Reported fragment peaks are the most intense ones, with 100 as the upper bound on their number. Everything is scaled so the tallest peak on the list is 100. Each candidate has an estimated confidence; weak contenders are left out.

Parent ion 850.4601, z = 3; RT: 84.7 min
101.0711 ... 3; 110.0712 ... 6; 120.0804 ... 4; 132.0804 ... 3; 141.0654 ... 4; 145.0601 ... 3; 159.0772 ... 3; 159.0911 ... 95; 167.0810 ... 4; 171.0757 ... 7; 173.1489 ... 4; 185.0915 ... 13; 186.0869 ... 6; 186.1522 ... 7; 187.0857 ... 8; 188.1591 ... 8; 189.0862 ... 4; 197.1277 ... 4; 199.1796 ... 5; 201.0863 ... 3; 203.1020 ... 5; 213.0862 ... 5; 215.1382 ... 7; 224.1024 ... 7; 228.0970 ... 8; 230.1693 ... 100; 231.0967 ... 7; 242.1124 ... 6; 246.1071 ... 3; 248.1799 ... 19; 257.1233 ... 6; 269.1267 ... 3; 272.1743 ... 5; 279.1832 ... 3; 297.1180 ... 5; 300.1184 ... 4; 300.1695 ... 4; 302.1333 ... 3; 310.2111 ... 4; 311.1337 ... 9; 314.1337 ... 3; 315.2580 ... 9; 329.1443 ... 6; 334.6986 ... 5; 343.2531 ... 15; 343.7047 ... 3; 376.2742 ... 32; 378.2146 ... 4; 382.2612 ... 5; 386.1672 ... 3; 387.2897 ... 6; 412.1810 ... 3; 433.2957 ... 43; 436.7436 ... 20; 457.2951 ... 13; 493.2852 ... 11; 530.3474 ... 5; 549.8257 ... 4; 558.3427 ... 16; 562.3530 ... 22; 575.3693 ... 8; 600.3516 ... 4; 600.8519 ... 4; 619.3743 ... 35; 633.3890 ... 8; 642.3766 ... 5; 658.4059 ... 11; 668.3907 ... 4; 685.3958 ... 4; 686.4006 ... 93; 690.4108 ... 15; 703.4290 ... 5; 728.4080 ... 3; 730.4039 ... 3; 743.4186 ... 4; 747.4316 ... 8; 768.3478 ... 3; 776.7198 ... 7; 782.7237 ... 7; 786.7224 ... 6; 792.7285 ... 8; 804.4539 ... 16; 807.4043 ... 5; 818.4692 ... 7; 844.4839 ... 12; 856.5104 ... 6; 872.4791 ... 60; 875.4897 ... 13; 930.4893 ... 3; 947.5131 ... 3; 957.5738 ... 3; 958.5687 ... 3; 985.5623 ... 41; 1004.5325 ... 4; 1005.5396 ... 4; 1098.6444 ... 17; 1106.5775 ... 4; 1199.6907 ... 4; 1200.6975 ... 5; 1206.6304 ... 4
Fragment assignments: 376.2742 is y1 +K(+229.16); 562.3530 is y2 +W; 633.3890 is y3 +A; 747.4316 is y4 +N; 818.4692 is y5 +A; 1004.5325 is y6 +E(+57.02); 1206.6304 is y8 +TT; 343.2531 is b1 +(+229.16)-I; 457.2951 is b2 +N; 558.3427 is b3 +T; 686.4006 is b4 +Q; 872.4791 is b5 +W; 985.5623 is b6 +L; 1098.6444 is b7 +L; 1199.6907 is b8 +T; 730.4039 is y4-NH3; 668.3907 is b4-H2O; 315.2580 is a1; 530.3474 is a3; 658.4059 is a4; 844.4839 is a5; 957.5738 is a6; 141.0654 is internal-GT-H2O; 145.0601 is internal-SG; 159.0772 is internal-GT; 171.0757 is internal-TS-H2O; 185.0915 is internal-TT-H2O; 186.0869 is internal-AN; 189.0862 is internal-TS; 197.1277 is internal-LT-H2O; 203.1020 is internal-TT; 215.1382 is internal-LT; 228.0970 is internal-TSG-H2O; 246.1071 is internal-TSG; 257.1233 is internal-ANA; 272.1743 is internal-WL-CO; 300.1695 is internal-WL; 101.0711 is Imm-Q; 159.0911 is Imm-W; 230.1693 is intact tag; 958.5687 is a6 iso1; 1005.5396 is y6 iso1; 1200.6975 is b8 iso1
Rank 1: (+229.16)-INTQWLLTSGTTE(+57.02)ANAWK(+229.16) (low, 50%)
Measured neutral mass: 2548.358 Da

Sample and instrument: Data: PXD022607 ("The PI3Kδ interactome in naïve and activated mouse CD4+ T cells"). Sample: Mus musculus. Conditions of this sample: material: CD4+ T cell blasts; extract: streptavidin affinity purification; mixed: p110δ-AviTag vs control pull-down, unstimulated vs TCR-stimulated. Digested with trypsin. Spectra from Q Exactive Plus, fragmentation method HCD.